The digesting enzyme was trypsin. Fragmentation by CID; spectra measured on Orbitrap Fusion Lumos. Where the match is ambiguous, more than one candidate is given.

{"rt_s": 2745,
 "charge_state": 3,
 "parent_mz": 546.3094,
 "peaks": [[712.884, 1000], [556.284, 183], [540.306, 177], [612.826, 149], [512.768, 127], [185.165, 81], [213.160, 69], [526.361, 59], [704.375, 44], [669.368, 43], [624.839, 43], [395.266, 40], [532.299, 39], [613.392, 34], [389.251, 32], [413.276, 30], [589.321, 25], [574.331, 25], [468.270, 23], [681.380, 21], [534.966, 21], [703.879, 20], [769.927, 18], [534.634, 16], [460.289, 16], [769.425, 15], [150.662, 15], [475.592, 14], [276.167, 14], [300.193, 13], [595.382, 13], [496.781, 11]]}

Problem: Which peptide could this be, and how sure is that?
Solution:
1) VISLLSGHAGGANALTR: 99%

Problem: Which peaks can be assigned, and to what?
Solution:
- 276.17: y(2)
- 389.25: y(3)
- 460.29: y(4)
- 574.33: y(5)
- 512.77: y(11) 2+
- 556.28: y(12) 2+
- 612.83: y(13) 2+
- 669.37: y(14) 2+
- 712.88: y(15) 2+
- 475.59: y(15) 3+
- 769.43: y(16) 2+
- 213.16: b(2)
- 300.19: b(3)
- 413.28: b(4)
- 526.36: b(5)
- 613.39: b(6)
- 468.27: b(10) 2+
- 496.78: b(11) 2+
- 532.30: b(12) 2+
- 589.32: b(13) 2+
- 624.84: b(14) 2+
- 681.38: b(15) 2+
- 703.88: y(15)-H2O 2+
- 704.38: y(15)-NH3 2+
- 395.27: b(4)-H2O
- 595.38: b(6)-H2O
- 185.17: a(2)
- 540.31: precursor-H2O 3+
- 769.93: y(16) 2+ isotope